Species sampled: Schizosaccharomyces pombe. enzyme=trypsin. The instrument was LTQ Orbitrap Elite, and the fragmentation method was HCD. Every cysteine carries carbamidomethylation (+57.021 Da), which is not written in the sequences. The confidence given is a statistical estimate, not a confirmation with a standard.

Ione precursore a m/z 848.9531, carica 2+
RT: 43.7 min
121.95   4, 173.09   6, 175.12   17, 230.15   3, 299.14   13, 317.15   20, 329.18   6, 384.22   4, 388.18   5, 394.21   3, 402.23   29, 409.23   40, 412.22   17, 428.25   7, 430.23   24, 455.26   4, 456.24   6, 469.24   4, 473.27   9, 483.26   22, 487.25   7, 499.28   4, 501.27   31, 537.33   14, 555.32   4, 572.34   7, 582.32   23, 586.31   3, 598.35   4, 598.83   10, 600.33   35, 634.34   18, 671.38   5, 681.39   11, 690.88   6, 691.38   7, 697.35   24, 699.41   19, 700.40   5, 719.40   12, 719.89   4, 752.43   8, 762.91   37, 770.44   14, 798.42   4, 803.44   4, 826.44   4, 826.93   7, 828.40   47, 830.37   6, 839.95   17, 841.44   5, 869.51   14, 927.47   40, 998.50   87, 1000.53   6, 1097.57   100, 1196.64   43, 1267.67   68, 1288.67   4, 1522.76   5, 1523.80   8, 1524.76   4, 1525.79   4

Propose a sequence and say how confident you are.
1. TASGIAVVAVMCKPHR (0.99)

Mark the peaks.
1097.57	y9
998.50	y8
1267.67	y11
828.40	y6
1196.64	y10
409.23	y3
927.47	y7
762.91	y14²⁺
600.33	b7
501.27	b6
402.23	a5
697.35	y5
430.23	b5
582.32	b7-H2O
483.26	b6-H2O
317.15	b4
699.41	b8
634.34	y11²⁺
839.95	p-H2O²⁺
175.12	y1
412.22	b5-H2O
869.51	b10
770.44	b9
537.33	y4
299.14	b4-H2O
719.40	y13²⁺
681.39	b8-H2O
598.83	y10²⁺
473.27	a6
752.43	b9-H2O
572.34	a7
691.38	y12²⁺ 13C
690.88	y12²⁺
173.09	b2
329.18	int ASGI
1288.67	b13
798.42	y15²⁺

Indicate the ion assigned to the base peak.
Identity of m/z 1097.57: y9 - the last 9 residues (VAVMCKPHR), charge 1+.